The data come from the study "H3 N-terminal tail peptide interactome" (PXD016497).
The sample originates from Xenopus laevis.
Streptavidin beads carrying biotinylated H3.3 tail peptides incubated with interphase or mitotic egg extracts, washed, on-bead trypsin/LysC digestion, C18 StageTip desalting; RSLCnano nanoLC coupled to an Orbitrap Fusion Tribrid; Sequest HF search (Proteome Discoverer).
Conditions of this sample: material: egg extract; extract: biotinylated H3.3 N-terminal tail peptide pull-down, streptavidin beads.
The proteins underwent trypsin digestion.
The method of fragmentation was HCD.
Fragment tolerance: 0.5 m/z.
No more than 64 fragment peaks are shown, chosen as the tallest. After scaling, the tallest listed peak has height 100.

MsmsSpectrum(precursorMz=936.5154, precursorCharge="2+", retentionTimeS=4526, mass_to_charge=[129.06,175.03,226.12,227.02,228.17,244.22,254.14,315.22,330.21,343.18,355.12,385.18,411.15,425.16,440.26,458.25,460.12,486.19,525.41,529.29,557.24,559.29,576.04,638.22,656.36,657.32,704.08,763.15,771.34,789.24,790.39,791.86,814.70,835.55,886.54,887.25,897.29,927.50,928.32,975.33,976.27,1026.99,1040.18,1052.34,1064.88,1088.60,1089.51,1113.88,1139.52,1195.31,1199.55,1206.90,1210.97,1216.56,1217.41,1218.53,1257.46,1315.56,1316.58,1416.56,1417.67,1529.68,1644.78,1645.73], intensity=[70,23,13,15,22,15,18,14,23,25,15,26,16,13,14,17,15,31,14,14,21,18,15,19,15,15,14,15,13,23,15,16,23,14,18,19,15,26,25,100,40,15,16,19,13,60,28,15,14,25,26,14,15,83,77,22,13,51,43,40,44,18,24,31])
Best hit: VKDLTVQIADETVWVR (confident, 99%)
Monoisotopic mass: 1871.0153 Da | Precursor error: +0.5 ppm | Intensity explained: 59% | Cleavages seen: 11 of 15 | Measured neutral mass: 1871.016 Da
What each peak is: 175.03 = y1 | 460.12 = y3 | 559.29 = y4 | 789.24 = y6 | 975.33 = y8 | 1088.60 = y9 | 1216.56 = y10 | 1315.56 = y11 | 1416.56 = y12 | 1529.68 = y13 | 1644.78 = y14 | 228.17 = b2 | 343.18 = b3 | 557.24 = b5 | 656.36 = b6 | 897.29 = b8 | 657.32 = b12++ | 771.34 = y6-H2O | 1199.55 = y10-NH3 | 638.22 = b6-H2O | 315.22 = a3 | 529.29 = a5 | 887.25 = y15++ or y7-NH3 | 927.50 = p-H2O++ | 790.39 = y6 isotope | 976.27 = y8 isotope | 1089.51 = y9 isotope | 1217.41 = y10 isotope | 1316.58 = y11 isotope | 1417.67 = y12 isotope